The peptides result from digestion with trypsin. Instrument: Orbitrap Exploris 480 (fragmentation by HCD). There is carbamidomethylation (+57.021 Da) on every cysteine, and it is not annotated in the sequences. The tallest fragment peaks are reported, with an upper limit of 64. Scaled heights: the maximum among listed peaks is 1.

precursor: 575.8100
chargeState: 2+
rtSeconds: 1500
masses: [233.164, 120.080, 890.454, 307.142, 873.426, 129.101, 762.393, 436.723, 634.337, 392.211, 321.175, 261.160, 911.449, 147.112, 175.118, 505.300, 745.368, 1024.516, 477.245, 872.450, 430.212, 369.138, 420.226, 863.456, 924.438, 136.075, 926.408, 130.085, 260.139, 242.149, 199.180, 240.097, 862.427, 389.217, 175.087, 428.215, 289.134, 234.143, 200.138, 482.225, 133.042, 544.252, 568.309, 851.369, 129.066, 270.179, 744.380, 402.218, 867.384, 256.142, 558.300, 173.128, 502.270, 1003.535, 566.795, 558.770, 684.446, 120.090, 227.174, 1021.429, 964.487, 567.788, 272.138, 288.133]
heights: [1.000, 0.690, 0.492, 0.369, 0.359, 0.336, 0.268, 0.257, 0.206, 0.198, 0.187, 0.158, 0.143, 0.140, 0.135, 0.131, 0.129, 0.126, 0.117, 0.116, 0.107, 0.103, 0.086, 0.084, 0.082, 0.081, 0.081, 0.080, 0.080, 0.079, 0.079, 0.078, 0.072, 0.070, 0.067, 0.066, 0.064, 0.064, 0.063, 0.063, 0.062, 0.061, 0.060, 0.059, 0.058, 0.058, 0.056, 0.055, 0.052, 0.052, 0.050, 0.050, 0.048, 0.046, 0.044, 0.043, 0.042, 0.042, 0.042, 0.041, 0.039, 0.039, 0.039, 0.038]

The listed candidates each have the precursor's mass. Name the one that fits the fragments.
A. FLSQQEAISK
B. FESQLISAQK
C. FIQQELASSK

Candidate C.

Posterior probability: 99%
Peaks accounted for: F immonium = 120.080 | y1-H2O = 129.101 | y1-NH3 = 130.085 | y1 = 147.112 | a2 = 233.164 | y2 = 234.143 | int. IQ = 242.149 | b2 = 261.160 | y3 = 321.175 | b3 = 389.217 | y4 = 392.211 | y8-H2O^2+ = 436.723 | y9^2+ = 502.270 | y5 = 505.300 | p-H2O^2+ = 566.795 | y6 = 634.337 | y7-H2O = 744.380 | y7-NH3 = 745.368 | y7 = 762.393 | y8-H2O = 872.450 | y8-NH3 = 873.426 | y8 = 890.454 | y9 = 1003.535